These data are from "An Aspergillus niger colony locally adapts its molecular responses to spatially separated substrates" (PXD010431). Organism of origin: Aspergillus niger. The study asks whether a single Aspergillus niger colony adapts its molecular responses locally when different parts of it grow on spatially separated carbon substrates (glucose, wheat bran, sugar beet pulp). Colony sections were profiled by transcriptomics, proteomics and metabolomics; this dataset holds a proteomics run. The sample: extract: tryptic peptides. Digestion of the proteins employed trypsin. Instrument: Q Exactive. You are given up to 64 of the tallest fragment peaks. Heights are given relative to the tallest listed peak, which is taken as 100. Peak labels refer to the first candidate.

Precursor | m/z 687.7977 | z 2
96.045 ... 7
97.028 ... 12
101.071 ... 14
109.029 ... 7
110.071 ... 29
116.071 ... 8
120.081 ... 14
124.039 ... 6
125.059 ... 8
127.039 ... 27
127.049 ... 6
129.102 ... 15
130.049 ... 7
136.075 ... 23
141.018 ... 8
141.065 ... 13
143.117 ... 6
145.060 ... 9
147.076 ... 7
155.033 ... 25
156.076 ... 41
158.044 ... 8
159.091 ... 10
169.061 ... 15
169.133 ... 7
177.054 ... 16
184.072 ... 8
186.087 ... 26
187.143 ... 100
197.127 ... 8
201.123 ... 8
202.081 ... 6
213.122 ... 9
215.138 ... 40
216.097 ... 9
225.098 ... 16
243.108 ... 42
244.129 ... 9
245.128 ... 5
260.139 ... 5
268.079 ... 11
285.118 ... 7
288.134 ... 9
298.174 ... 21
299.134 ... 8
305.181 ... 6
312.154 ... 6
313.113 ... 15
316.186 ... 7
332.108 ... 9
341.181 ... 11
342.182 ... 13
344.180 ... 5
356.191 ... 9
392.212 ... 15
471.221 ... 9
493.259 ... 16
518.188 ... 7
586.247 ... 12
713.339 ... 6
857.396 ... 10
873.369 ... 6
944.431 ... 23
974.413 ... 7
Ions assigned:
Imm-H 110.071
y1 156.076
Imm-W 159.091
b2-NH3 169.061
b2 186.087
int SGA 216.097
y2-H2O 225.098
y2 243.108
a3 245.128
b4-NH3 313.113
int TDD 332.108
y3 356.191
y4 471.221
int WTDD 518.188
y5 586.247
y7 873.369
y8 974.413
Top candidate: ANSGATWTDDISH - firm, 99%
Modifications: none; Calculated monoisotopic mass: 1373.5848 Da; Matched intensity: 30%; Backbone bonds with an ion: 8 of 12; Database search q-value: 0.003; Neutral mass: 1373.581 Da; Peptide ends: one end was not made by the enzyme; Order not shown by the fragments: A1-N2, S3-A5, W7-T8